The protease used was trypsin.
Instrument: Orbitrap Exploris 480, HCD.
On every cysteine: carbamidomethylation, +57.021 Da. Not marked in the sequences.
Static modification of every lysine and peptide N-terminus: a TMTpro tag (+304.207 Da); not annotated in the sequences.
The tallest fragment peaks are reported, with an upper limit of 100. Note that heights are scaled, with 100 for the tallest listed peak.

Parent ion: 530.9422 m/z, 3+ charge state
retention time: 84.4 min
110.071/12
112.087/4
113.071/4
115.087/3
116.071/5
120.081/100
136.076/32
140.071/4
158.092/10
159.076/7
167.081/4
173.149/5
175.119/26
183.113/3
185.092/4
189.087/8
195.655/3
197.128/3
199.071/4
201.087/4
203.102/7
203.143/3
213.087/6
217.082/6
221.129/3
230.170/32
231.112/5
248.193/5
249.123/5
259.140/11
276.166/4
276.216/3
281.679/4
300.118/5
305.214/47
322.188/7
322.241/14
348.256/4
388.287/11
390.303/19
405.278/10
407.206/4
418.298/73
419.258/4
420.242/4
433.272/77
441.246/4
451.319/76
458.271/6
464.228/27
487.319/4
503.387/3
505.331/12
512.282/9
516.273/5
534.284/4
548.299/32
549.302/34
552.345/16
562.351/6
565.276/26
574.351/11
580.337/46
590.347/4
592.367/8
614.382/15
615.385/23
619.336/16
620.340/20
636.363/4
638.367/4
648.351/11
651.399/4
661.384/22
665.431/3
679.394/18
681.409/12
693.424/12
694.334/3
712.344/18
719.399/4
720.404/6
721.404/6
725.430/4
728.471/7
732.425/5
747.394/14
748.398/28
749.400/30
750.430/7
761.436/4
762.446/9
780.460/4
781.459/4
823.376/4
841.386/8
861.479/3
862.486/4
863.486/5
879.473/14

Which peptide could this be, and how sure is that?
1. LSSSAEFTGMTR: 0.99

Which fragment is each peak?
m/z 112.09: imm R-17
m/z 120.08: imm F
m/z 158.09: y1-17
m/z 175.12: y1
m/z 259.14: y2-17
m/z 276.17: y2
m/z 305.21: whole tag
m/z 390.30: a1
m/z 407.21: y3
m/z 418.30: b1
m/z 464.23: y4
m/z 487.32: b2-18
m/z 505.33: b2
m/z 565.28: y5
m/z 574.35: b3-18
m/z 592.37: b3
m/z 651.40: a4
m/z 661.38: b4-18
m/z 679.39: b4
m/z 694.33: y6-18
m/z 712.34: y6
m/z 732.43: b5-18
m/z 750.43: b5
m/z 823.38: y7-18
m/z 841.39: y7
m/z 879.47: b6

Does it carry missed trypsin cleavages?
None present.

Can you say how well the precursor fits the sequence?
Calc. m/z 530.9421, error +0.2 ppm.

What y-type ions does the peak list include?
y1, y2, y3, y4, y5, y6 and y7.